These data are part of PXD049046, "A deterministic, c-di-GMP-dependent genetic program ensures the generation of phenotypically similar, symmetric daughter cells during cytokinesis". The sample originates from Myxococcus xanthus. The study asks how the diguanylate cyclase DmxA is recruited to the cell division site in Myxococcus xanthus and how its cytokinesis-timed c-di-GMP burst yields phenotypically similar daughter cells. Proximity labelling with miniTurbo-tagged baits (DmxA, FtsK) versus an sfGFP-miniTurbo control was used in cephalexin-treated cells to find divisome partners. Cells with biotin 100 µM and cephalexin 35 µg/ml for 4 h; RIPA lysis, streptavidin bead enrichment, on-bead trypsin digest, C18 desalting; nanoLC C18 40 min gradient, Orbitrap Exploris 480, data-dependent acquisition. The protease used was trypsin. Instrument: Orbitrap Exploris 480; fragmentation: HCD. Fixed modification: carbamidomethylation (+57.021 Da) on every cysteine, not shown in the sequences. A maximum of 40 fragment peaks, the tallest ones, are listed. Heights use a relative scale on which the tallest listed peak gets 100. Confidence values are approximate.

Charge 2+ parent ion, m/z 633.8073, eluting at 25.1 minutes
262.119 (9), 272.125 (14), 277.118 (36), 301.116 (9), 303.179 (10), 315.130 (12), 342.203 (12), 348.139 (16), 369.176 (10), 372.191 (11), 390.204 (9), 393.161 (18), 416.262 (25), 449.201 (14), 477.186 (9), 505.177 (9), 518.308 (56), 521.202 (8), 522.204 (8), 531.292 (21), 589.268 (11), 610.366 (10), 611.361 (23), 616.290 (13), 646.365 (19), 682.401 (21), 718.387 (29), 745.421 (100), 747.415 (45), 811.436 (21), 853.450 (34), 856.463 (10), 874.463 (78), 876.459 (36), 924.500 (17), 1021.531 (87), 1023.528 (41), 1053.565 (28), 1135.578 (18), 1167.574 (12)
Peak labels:
mz,ion
303.179,y2
416.262,y3
531.292,y4
745.421,y6
874.463,y7
1021.531,y8
1135.578,y9
393.161,b3
522.204,b4
856.463,y7-H2O
505.177,b4-NH3
372.191,FEL-H2O internal
390.204,FEL internal
Proposed sequence: MNFELTDIQR [90%]
Calculated mass: 1265.6074 Da; Mass error: -5.8 ppm; Backbone bonds with an ion: 7 of 9; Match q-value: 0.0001; Observed mass: 1265.600 Da; Order not fixed by the main ion series: L5-T6, Q9-R10